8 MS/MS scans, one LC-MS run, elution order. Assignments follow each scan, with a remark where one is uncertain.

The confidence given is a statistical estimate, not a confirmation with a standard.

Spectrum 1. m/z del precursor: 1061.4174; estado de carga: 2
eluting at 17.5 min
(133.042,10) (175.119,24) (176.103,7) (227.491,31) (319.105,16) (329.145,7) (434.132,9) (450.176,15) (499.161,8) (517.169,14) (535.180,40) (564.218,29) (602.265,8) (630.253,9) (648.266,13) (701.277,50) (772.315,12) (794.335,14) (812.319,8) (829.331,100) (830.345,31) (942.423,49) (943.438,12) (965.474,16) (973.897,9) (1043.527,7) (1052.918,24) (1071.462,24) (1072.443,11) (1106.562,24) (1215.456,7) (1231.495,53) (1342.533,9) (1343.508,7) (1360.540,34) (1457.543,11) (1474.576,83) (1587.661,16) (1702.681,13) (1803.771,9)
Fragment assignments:
175.119  y1 +R
450.176  y3 +C(+57.02)D
564.218  y4 +N
701.277  y5 +H
772.315  y6 +A
829.331  y7 +G
942.423  y8 +I
1071.462  y9 +E
1231.495  y10 +C(+57.02)
1360.540  y11 +E
1474.576  y12 +N
1587.661  y13 +I
794.335  y13++
1702.681  y14 +D
319.105  b3 +TGC(+57.02)
535.180  b5 +TD
648.266  b6 +I
1342.533  y11-H2O
1343.508  y11-NH3
1457.543  y12-NH3
517.169  b5-H2O
630.253  b6-H2O
434.132  internal GC(+57.02)TD
133.042  C(cam) immonium
Rank 1: TGC(+57.02)TDINEC(+57.02)EIGAHNC(+57.02)DR
Est. probability: 99%
Cleavages seen: 14 of 17 | Protein match: Fibrillin-1 (FBN1, P98133) | Location: 1318-1335 | Taxon: Bos taurus

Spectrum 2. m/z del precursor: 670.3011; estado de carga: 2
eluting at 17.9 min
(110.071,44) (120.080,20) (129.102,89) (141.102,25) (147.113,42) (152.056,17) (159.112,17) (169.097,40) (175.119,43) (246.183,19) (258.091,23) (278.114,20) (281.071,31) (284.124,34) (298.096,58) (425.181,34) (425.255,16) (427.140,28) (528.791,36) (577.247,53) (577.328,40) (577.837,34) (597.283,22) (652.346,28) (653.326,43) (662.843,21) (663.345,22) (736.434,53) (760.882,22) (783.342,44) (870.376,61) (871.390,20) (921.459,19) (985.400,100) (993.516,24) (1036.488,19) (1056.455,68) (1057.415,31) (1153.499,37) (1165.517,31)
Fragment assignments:
175.119  y1 +R
597.283  y4 +YVC(+57.02)
783.342  y6 +GE
870.376  y7 +S
985.400  y8 +D
1056.455  y9 +A
1153.499  y10 +P
577.247  y10++
169.097  b2-H2O
159.112  a2
284.124  internal PAD
Rank 1: VSPADSGEYVC(+57.02)R
Est. probability: 99%
Cleavages seen: 7 of 11 | Protein match: Basement membrane-specific heparan sulfate proteoglycan core protein (HSPG2, A0AAA9TDR0) | Taxon: Bos taurus

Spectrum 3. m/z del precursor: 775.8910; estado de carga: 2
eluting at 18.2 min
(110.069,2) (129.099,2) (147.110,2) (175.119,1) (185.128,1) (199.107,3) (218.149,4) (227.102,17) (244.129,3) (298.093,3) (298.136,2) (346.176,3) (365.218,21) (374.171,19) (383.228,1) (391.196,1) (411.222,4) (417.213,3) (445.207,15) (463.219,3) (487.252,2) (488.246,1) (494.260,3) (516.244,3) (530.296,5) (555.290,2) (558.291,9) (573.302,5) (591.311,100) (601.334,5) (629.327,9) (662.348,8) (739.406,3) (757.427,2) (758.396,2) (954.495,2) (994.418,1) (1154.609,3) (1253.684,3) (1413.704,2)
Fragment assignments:
175.119  y1 +R
739.406  y6
954.495  y8 +NT
1154.609  y10 +TV
1253.684  y11 +V
1413.704  y12 +C(+57.02)
298.093  b2 +HC(+57.02)
110.069  H immonium
Rank 1: HC(+57.02)VTVNTPPEQLR
Est. probability: 90%
Cleavages seen: 6 of 12 | Protein match: Leucine-rich PPR motif-containing protein, mitochondrial (LRPPRC, A0AAA9SR44) | Location: 380-392 | Taxon: Bos taurus

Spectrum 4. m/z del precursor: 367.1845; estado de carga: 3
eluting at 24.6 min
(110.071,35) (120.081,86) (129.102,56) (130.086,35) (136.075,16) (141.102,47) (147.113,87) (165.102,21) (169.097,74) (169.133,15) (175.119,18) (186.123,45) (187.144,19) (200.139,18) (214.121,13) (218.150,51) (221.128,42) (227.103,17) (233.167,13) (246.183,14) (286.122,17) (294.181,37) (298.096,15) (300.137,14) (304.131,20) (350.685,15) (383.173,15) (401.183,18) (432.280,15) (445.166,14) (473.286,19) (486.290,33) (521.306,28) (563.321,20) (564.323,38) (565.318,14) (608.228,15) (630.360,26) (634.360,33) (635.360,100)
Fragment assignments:
147.113  y1 +K
246.183  y2 +V
129.102  y1-H2O
130.086  y1-NH3
445.166  internal FC(+57.02)H
608.228  internal FC(+57.02)HY
110.071  H immonium
120.081  F immonium
136.075  Y immonium
Rank 1: VFC(+57.02)HYFVK
Est. probability: 90%
Cleavages seen: 2 of 7 | Protein match: Large ribosomal subunit protein uL22m (MRPL22, Q3SZX5) | Location: 162-169 | Taxon: Bos taurus

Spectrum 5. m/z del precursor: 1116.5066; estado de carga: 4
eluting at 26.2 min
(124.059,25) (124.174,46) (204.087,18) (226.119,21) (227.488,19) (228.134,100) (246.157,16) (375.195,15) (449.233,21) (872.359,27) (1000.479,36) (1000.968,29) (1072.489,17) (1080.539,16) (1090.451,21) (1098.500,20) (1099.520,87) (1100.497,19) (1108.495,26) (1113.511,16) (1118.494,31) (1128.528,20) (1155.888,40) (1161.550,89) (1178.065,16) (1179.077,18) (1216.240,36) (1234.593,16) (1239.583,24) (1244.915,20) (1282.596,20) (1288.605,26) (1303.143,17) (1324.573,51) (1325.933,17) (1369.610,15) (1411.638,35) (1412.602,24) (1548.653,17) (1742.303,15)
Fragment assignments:
449.233  y4
1090.451  y9
1324.573  y11 +PH
1548.653  y13 +HS
1000.479  y17++
1128.528  y19++ +QQ
1178.065  y20++ +V
1234.593  y21++ +I
1303.143  y22++ +H
1161.550  y29+++
1244.915  y31+++ +SY
228.134  b2 +LN
Rank 1: LNMDQESYPQIQC(+57.02)NHHIVQQPQIIHSPHC(+57.02)EQSHSSQK
Est. probability: 90%
Cleavages seen: 12 of 36 | Protein match: POF1B actin binding protein (POF1B, A0A3Q1M9P6) | Location: 185-221 | Taxon: Bos taurus

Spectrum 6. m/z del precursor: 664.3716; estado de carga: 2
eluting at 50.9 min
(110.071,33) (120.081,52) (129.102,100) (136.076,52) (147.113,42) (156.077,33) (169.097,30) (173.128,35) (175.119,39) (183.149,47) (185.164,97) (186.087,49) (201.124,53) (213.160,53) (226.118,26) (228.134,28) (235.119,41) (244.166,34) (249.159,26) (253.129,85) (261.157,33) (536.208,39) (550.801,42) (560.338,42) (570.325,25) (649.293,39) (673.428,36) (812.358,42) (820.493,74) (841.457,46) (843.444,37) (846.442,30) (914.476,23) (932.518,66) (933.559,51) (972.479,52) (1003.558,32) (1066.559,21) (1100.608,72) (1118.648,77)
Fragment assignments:
175.119  y1 +R
932.518  y8
1003.558  y9 +A
1100.608  y10 +P
550.801  y10++
228.134  b2 +LN
Rank 1: LNPASAEIMLLR
Est. probability: 90%
Cleavages seen: 4 of 11 | Protein match: Hook microtubule tethering protein 1 (HOOK1, E1BAT1) | Location: 624-635 | Taxon: Bos taurus

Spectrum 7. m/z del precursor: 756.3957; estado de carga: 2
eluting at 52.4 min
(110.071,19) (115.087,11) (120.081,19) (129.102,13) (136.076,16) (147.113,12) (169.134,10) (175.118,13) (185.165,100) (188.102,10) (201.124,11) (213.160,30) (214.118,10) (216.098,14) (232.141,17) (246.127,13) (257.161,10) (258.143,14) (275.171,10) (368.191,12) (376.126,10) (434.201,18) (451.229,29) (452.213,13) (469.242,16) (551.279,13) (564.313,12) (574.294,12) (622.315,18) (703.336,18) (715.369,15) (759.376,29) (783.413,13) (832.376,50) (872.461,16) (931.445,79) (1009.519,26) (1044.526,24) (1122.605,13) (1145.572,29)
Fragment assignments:
175.118  y1 +R
232.141  y2 +G
574.294  y5 +VQD
703.336  y6 +E
832.376  y7 +E
931.445  y8 +V
1044.526  y9 +I
1145.572  y10 +T
451.229  b4-NH3
564.313  b5-NH3
Rank 1: (-17.03)-QVRTIVEEVQDGR
Est. probability: 99%
Cleavages seen: 8 of 12

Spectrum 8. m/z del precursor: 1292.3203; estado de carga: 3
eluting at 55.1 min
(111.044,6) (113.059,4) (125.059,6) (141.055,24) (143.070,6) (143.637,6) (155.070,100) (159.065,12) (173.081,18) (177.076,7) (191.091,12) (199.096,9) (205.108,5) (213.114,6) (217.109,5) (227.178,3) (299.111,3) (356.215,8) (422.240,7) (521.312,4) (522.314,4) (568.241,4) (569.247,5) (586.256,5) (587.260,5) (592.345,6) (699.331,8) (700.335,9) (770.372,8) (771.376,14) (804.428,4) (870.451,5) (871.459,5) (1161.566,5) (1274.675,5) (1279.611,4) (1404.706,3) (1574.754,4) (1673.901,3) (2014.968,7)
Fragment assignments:
1161.566  y10
1574.754  y14
2014.968  y18
227.178  b2 +IL
356.215  b3 +E
1404.706  b13
Rank 1: ILEIPYTGGELSMMVLLPDEVDGLQEVEDQLTAEK
Est. probability: 60%

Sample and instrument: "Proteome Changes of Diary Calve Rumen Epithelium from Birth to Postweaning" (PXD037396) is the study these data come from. Sampled organism(s): Bos taurus. Conditions of this sample: strain: Holstein; material: rumen epithelium. The digest was prepared with trypsin. Acquisition: HCD on Q Exactive HF.